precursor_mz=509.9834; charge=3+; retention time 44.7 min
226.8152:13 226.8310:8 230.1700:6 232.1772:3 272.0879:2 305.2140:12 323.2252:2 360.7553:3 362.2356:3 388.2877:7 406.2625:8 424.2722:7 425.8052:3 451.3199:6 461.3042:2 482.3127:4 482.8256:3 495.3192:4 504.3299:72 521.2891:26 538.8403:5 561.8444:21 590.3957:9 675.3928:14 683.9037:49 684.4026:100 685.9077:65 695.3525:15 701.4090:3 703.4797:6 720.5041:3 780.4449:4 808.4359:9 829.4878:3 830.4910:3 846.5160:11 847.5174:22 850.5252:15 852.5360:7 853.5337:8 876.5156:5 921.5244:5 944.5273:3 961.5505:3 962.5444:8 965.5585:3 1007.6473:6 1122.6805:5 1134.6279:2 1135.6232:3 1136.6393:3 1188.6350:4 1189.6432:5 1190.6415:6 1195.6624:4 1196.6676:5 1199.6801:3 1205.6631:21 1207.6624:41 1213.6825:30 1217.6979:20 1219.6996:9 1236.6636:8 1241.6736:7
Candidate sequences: {"(+304.21)-TDRMLRK(+304.21)": "90%"}
Modifications: a TMTpro tag on the N-terminus and a TMTpro tag on K7 | Formula: C53[13C]14H120N16[15N]4O17S | Calculated monoisotopic mass: 1526.9212 Da | Precursor mass error: +4.7 ppm | Intensity explained: 25% | Neutral mass: 1526.928 Da
Marked peaks: whole tag at 305.21; y(3)++ at 360.76; b(1) at 406.26; y(1) at 451.32; y(5)++ at 504.33; b(2) at 521.29; y(6)++ at 561.84; y(2)-NH3 at 590.40; y(3)-NH3 at 703.48; y(3) at 720.50; b(4) at 808.44; b(5) at 921.52; y(5) at 1007.65; y(6) at 1122.68

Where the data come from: Digestion protease: trypsin. Analysis was carried out on Orbitrap Fusion Lumos.